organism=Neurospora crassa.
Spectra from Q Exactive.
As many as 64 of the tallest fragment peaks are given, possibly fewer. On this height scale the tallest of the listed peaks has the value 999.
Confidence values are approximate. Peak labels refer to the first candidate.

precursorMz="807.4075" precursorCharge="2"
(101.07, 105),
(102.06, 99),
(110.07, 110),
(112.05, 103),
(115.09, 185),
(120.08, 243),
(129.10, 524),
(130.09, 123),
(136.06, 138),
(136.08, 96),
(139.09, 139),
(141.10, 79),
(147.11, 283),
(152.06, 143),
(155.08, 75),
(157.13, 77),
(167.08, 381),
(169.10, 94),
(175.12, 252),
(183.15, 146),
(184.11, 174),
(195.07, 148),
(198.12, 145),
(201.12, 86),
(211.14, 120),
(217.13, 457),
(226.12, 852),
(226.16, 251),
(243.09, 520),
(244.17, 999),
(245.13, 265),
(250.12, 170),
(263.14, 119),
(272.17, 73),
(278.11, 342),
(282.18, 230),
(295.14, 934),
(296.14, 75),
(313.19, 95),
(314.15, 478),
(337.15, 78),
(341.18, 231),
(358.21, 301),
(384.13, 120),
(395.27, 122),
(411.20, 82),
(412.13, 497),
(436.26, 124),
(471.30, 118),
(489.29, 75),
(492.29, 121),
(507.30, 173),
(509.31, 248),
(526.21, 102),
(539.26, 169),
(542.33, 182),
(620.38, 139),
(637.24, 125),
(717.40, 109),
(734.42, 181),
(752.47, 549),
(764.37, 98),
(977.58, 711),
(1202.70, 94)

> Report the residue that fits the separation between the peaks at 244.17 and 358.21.
With a residue mass of 114.04, asparagine (N) matches the gap of 114.04.

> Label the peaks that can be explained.
147.11 -> y_1 +K; 244.17 -> y_2 +P; 358.21 -> y_3 +N; 471.30 -> y_4 +L; 542.33 -> y_5 +A; 752.47 -> y_7 +PL; 977.58 -> y_9 +PQ; 489.29 -> y_9++; 1202.70 -> y_11 +PQ; 245.13 -> b_2 +PF; 412.13 -> b_3 +S(+79.97); 637.24 -> b_5 +PQ; 129.10 -> y_1-H2O; 130.09 -> y_1-NH3; 226.16 -> y_2-H2O; 341.18 -> y_3-NH3; 314.15 -> b_3-H3PO4; 411.20 -> b_4-H3PO4; 539.26 -> b_5-H3PO4; 764.37 -> b_7-H3PO4; 217.13 -> a_2; 384.13 -> a_3; 183.15 -> PL-CO internal; 198.12 -> PQ-CO internal; 211.14 -> PL internal; 226.12 -> PQ internal; 282.18 -> PLA internal; 395.27 -> PLAL internal; 436.26 -> PQPL internal; 507.30 -> PQPLA internal; 509.31 -> PLALN internal; 620.38 -> PQPLAL internal; 101.07 -> Imm-Q; 120.08 -> Imm-F

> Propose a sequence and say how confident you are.
PFS(+79.97)PQPQPLALNPK, 0.99

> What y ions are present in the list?
y1, y2, y3, y4, y5, y7, y9 and y11.

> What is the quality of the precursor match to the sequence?
By calculation the m/z is 807.4080, which means an error of -0.6 ppm.

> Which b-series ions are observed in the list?
b2, b3 and b5.

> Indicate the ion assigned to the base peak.
The peak at m/z 244.17 belongs to y_2, i.e. the last 2 residues (PK), charge 1+.